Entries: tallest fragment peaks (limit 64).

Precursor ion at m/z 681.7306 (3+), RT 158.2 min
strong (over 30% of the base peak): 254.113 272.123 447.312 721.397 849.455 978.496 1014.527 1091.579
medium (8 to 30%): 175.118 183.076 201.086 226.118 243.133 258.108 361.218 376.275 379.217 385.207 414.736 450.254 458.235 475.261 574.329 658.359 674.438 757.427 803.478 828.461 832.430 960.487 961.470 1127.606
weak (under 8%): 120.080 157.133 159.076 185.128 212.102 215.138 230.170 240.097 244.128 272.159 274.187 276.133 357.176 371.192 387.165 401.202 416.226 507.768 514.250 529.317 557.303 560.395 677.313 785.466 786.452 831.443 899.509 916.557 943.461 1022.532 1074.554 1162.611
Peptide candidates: {"[+229.1629]-AEVEVAADLLENLAK[+229.1629]": "very strong"}
Molecular formula: C85[13C]8H157N19[15N]2O29
Error: +1.7 ppm
Explained intensity: 25%
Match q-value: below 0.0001
Protein: Guided entry of tail-anchored proteins factor 4 (GET4, A0ABI7W985)
Measured neutral mass: 2042.170 Da
Order not shown by the fragments: A1-V3
Fragment annotation: {"230.170": "tag ion", "258.108": "AAD internal", "357.176": "LEN internal", "371.192": "EVAA internal", "376.275": "y1", "447.312": "y2", "529.317": "b3", "560.395": "y3", "658.359": "b4", "674.438": "y4", "757.427": "b5", "785.466": "y5-H2O", "786.452": "y5-NH3", "803.478": "y5", "828.461": "b6", "899.509": "b7", "916.557": "y6", "1014.527": "b8", "1127.606": "b9"}

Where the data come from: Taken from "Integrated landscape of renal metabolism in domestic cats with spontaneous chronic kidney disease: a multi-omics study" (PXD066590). Source organism: Felis catus. Conditions of this sample: material: kidney cortex. The proteins had been digested by trypsin. Instrument for these spectra: Orbitrap Fusion Lumos.